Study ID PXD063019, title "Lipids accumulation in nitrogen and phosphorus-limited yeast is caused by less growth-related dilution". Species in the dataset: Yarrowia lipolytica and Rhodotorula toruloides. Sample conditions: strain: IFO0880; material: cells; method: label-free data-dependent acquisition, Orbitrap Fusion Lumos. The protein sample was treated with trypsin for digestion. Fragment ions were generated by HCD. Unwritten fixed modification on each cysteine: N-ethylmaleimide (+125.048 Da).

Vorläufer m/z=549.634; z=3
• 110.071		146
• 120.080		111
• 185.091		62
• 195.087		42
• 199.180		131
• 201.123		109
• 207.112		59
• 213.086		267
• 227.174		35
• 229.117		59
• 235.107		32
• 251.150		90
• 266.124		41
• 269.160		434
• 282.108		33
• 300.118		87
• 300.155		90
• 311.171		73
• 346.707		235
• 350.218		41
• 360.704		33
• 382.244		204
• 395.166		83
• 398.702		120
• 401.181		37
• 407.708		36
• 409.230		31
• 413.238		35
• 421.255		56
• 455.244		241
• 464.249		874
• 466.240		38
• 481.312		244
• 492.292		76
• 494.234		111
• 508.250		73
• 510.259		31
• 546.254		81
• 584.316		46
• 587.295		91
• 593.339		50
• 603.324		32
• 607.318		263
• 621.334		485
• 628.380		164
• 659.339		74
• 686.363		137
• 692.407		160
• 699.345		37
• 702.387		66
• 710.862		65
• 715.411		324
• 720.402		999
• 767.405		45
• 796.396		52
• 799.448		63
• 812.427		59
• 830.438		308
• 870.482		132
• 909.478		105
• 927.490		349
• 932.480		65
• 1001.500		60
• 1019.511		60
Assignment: LIGHAEVPDSFVIHL [near certain]
Mods: none; Elemental formula: C77H119N19O21; Theoretical neutral mass: 1645.8828 Da; Explained intensity: 84%; Bonds covered: 12 of 14; Precursor neutral mass: 1645.880 Da
Fragment ions:
- immonium H, 110.071
- immonium F, 120.080
- internal-PD-CO, 185.091
- internal-GH, 195.087
- a2, 199.180
- internal-EV-CO, 201.123
- internal-SF-CO, 207.112
- internal-PD, 213.086
- b2, 227.174
- internal-EV, 229.117
- internal-SF, 235.107
- y2-H2O, 251.150
- internal-GHA, 266.124
- y2, 269.160
- internal-PDS-H2O, 282.108
- internal-PDS, 300.118
- internal-AEV, 300.155
- b6 2+, 311.171
- internal-VIH, 350.218
- b7 2+, 360.704
- y3, 382.244
- internal-GHAE, 395.166
- b8 2+, 409.230
- b4, 421.255
- y8-H2O 2+, 455.244
- y8 2+, 464.249
- y4, 481.312
- b5, 492.292
- b10 2+, 510.259
- internal-PDSFV, 546.254
- a6, 593.339
- b6-H2O, 603.324
- b6, 621.334
- y5, 628.380
- internal-PDSFVI, 659.339
- a7, 692.407
- b7-H2O, 702.387
- y13 2+, 710.862
- y6, 715.411
- b7, 720.402
- y14 2+, 767.405
- b8-H2O, 799.448
- y7-H2O, 812.427
- y7, 830.438
- y8-H2O, 909.478
- y8, 927.490
- b9, 932.480
- b10-H2O, 1001.500
- b10, 1019.511